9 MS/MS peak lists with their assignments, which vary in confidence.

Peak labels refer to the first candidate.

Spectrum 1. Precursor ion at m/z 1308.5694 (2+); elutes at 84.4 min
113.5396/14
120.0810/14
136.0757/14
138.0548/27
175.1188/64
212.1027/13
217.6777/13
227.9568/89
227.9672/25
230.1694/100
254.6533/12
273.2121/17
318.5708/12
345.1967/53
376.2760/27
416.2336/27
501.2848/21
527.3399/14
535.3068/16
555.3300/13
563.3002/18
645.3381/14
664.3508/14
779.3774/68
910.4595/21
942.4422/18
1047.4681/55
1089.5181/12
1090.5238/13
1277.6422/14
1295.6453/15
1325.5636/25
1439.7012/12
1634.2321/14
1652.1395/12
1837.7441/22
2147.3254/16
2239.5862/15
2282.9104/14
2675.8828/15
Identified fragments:
y(1) +R: 175.1188
y(5): 645.3381
y(8) +C(cam)NQ: 1047.4681
y(10) +YD: 1325.5636
y(14): 1837.7441
b(1) +(tmt)-D: 345.1967
b(2) +A: 416.2336
b(3) +F: 563.3002
b(4) +T: 664.3508
b(5) +D: 779.3774
b(6) +Y: 942.4422
b(7) +F: 1089.5181
a(3): 535.3068
imm F: 120.0810
imm Y: 136.0757
cleaved tag: 230.1694
b(7)+i: 1090.5238
Best match: (tmt)-DAFTDYFSDYDC(cam)NQPLMER (99%)

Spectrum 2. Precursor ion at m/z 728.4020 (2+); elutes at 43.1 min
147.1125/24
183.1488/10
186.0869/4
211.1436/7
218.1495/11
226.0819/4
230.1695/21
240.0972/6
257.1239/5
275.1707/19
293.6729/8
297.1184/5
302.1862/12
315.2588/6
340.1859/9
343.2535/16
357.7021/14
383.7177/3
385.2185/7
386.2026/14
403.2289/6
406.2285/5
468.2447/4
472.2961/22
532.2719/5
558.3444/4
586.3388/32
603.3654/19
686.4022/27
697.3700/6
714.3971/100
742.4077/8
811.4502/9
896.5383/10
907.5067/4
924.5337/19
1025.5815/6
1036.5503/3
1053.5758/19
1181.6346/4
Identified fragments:
y(3) +VER: 403.2289
y(6) +PEL: 742.4077
b(1) +(tmt)-L: 343.2535
b(2) +E: 472.2961
b(4) +QN: 714.3971
b(5) +P: 811.4502
b(7) +EL: 1053.5758
y(3)-H2O: 385.2185
y(3)-NH3: 386.2026
b(4)-NH3: 697.3700
b(7)-NH3: 1036.5503
a(1): 315.2588
a(4): 686.4022
a(7): 1025.5815
int. PEL: 340.1859
cleaved tag: 230.1695
Best match: (tmt)-LEQNPELVER (75%) or (tmt)-LEQNPLEVER (20%)
The order of two neighbouring residues is in doubt.

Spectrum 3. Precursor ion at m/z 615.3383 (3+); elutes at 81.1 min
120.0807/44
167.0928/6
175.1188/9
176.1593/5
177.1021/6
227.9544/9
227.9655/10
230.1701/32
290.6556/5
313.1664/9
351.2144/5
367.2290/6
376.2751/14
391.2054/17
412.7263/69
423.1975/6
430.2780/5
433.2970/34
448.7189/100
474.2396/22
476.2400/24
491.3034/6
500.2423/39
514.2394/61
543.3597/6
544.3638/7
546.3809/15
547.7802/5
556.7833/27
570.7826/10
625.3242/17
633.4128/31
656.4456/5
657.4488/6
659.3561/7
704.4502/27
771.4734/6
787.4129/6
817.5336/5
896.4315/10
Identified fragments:
y(1) +K(tmt): 376.2751
y(2) +G: 433.2970
y(3) +L: 546.3809
y(4) +S: 633.4128
y(5) +A: 704.4502
y(6) +L: 817.5336
b(2) +(tmt)-ED: 474.2396
b(4)²⁺ +LH(cam): 391.2054
b(5) +D: 896.4315
b(5)²⁺: 448.7189
b(6)²⁺ +M: 514.2394
b(7)²⁺ +L: 570.7826
int. DLH(cam): 423.1975
cleaved tag: 230.1701
Best match: (tmt)-EDLH(cam)DMLASLGK(tmt) (75%)

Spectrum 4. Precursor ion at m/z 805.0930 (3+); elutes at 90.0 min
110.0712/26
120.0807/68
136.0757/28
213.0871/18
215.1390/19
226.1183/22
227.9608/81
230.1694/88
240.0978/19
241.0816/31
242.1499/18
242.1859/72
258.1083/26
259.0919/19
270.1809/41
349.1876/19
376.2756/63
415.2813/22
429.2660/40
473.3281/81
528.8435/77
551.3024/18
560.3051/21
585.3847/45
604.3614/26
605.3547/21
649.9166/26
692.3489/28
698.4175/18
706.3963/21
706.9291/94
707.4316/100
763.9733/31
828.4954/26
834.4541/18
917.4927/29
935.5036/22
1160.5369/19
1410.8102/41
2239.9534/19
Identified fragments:
y(1) +K(tmt): 376.2756
y(4) +GGN: 604.3614
b(3) +(tmt)-FDL: 605.3547
b(4) +T: 706.3963
b(5) +Q: 834.4541
b(6) +T: 935.5036
b(6)-H2O: 917.4927
imm F: 120.0807
cleaved tag: 230.1694
Best match: (tmt)-FDLTQTIQELM(ox)GNAGGNK(tmt) isolated at M+2 (75%)

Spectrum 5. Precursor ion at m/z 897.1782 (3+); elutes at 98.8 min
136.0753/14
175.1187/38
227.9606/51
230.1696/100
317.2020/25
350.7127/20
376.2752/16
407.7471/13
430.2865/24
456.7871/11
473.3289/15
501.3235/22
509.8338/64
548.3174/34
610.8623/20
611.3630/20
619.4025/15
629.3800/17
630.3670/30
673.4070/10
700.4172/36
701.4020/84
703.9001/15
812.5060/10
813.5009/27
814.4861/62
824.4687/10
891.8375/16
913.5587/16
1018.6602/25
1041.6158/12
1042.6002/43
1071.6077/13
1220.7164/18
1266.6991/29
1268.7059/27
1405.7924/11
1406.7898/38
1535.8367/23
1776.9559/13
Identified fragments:
y(1) +R: 175.1187
y(4) +PYL: 548.3174
y(6) +LK(tmt): 1018.6602
y(6)²⁺: 509.8338
y(8) +SD: 1220.7164
y(8)²⁺: 610.8623
y(10) +AN: 1405.7924
y(12)²⁺ +LE: 824.4687
y(13) +E: 1776.9559
b(1) +(tmt)-S: 317.2020
b(2) +I: 430.2865
b(3) +A: 501.3235
b(4) +Q(deam): 630.3670
b(5) +A: 701.4020
b(6) +L: 814.4861
b(7) +V: 913.5587
b(8) +E: 1042.6002
b(16)²⁺: 1071.6077
a(3): 473.3289
a(5): 673.4070
imm Y: 136.0753
cleaved tag: 230.1696
y(8)²⁺+i: 611.3630
Best match: (tmt)-SIAQ(deam)ALVELEANSDLK(tmt)PYLR (70%) or (tmt)-SIAQALVELEAN(deam)SDLK(tmt)PYLR (5%)
The site of the modification is ambiguous.

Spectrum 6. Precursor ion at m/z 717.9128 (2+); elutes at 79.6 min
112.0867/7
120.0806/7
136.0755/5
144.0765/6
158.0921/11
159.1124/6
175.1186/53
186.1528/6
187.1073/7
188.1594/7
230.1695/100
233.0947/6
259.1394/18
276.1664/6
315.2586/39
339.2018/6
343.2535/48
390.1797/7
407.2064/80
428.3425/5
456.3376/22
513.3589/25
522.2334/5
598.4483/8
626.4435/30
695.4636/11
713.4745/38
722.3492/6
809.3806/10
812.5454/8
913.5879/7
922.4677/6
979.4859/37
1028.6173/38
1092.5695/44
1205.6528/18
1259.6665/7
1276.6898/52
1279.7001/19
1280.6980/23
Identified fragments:
y(1) +R: 175.1186
y(2) +T: 276.1664
y(3) +M: 407.2064
y(4) +D: 522.2334
y(6) +VT: 722.3492
y(7) +S: 809.3806
y(8) +L: 922.4677
y(9) +G: 979.4859
y(10) +L: 1092.5695
b(1) +(tmt)-L: 343.2535
b(2) +L: 456.3376
b(3) +G: 513.3589
b(4) +L: 626.4435
b(5) +S: 713.4745
b(6) +V: 812.5454
b(7) +T: 913.5879
b(8) +D: 1028.6173
y(1)-NH3: 158.0921
y(2)-NH3: 259.1394
y(3)-NH3: 390.1797
b(5)-H2O: 695.4636
a(1): 315.2586
a(2): 428.3425
a(4): 598.4483
int. SV-CO: 159.1124
int. SV: 187.1073
int. MT: 233.0947
imm R-NH3: 112.0867
cleaved tag: 230.1695
Best match: (tmt)-LLGLSVTDMTR (99%)

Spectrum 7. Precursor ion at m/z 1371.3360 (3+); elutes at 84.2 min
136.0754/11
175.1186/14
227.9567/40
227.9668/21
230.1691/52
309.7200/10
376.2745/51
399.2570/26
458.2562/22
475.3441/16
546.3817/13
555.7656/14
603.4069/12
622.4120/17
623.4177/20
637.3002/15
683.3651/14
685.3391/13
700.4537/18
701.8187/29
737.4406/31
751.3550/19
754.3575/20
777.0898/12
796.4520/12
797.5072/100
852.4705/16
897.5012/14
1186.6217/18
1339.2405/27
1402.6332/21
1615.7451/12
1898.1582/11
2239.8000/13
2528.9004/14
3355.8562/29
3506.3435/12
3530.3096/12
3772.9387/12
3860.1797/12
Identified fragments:
y(1) +K(tmt): 376.2745
y(2) +V: 475.3441
y(3) +A: 546.3817
y(4) +G: 603.4069
y(5) +P: 700.4537
y(6) +P: 797.5072
y(6)²⁺: 399.2570
b(4): 754.3575
b(7)²⁺ +LEN: 555.7656
b(8)²⁺ +Y: 637.3002
b(9) +E: 1402.6332
b(9)²⁺: 701.8187
b(10)²⁺ +V: 751.3550
imm Y: 136.0754
cleaved tag: 230.1691
Best match: (tmt)-EEHELENYEVLSGYNYEWLSAEN(deam)GEVPPGAVK(tmt) isolated at M+1 (60%) or (tmt)-EEHELENYEVLSGYN(deam)YEWLSAENGEVPPGAVK(tmt) isolated at M+1 (20%) or (tmt)-EEHELENYEVLSGYNYEWLSAENGEVPPGAVK(tmt) isolated at M+2 (10%)
Deamidation and a 13C precursor both add about 1 Da.

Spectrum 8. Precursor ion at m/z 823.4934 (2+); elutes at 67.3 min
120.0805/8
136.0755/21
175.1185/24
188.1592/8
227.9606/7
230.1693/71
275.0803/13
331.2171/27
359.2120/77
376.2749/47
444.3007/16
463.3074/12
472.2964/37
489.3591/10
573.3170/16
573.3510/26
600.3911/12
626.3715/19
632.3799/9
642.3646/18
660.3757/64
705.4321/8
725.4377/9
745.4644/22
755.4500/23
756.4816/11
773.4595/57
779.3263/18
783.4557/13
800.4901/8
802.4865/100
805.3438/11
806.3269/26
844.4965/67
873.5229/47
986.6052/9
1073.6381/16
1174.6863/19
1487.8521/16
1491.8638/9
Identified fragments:
y(1) +K(tmt): 376.2749
y(2) +I: 489.3591
y(4) +ST(fo): 705.4321
y(5) +P: 802.4865
y(6) +A: 873.5229
y(7) +L: 986.6052
y(8) +S: 1073.6381
y(9) +T: 1174.6863
b(1) +(tmt)-E: 359.2120
b(2) +I: 472.2964
b(4) +TS: 660.3757
b(5) +L: 773.4595
b(6) +A: 844.4965
y(3)-H2O: 600.3911
b(4)-H2O: 642.3646
b(5)-H2O: 755.4500
a(1): 331.2171
a(2): 444.3007
a(4): 632.3799
a(5): 745.4644
cleaved tag: 230.1693
Best match: (tmt)-EITSLAPST(fo)IK(tmt) (50%) or (tmt)-EITSLAPS(fo)TIK(tmt) (40%)
The site of the modification is ambiguous.

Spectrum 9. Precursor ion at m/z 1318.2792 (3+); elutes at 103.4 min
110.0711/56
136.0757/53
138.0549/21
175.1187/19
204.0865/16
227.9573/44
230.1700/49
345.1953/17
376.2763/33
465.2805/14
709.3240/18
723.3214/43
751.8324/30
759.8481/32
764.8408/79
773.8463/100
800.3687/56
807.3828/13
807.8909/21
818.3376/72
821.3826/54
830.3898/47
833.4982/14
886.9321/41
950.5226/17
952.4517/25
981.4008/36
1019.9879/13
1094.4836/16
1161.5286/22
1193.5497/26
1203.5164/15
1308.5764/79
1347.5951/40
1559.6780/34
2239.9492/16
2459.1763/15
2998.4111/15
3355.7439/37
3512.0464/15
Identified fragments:
y(1) +R: 175.1187
y(6): 800.3687
y(9) +FVD: 1161.5286
y(11) +GE: 1347.5951
y(13) +PD: 1559.6780
b(1) +(tmt)-D: 345.1953
b(5): 818.3376
b(6) +Y: 981.4008
b(7) +I: 1094.4836
b(8) +V: 1193.5497
b(9) +D: 1308.5764
b(10)²⁺ +H: 723.3214
b(11)²⁺ +T: 773.8463
b(12)²⁺ +I: 830.3898
b(13)²⁺ +I: 886.9321
b(14)²⁺ +M: 952.4517
b(11)-H2O²⁺: 764.8408
b(12)-H2O²⁺: 821.3826
int. HTII: 465.2805
imm H: 110.0711
imm Y: 136.0757
cleaved tag: 230.1700
Best match: (tmt)-DEDNDYIVDHTIIMYLVNPDGEFVDYYGQNR isolated at M+1 (95%)

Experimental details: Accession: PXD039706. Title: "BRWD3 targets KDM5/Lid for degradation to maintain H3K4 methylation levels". The material is from Drosophila melanogaster. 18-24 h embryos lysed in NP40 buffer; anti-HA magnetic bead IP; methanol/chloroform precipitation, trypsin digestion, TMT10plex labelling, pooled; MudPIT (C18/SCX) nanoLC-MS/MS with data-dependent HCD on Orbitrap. Conditions of this sample: material: embryos; time: 18-24 h after egg laying; extract: anti-HA immunoprecipitation; mixed conditions: BRWD3-HA IP and Oregon-R control IP, 3 replicates each. The digesting enzyme was trypsin. The peptide ions were fragmented by HCD; the mass spectrometer was Orbitrap Fusion.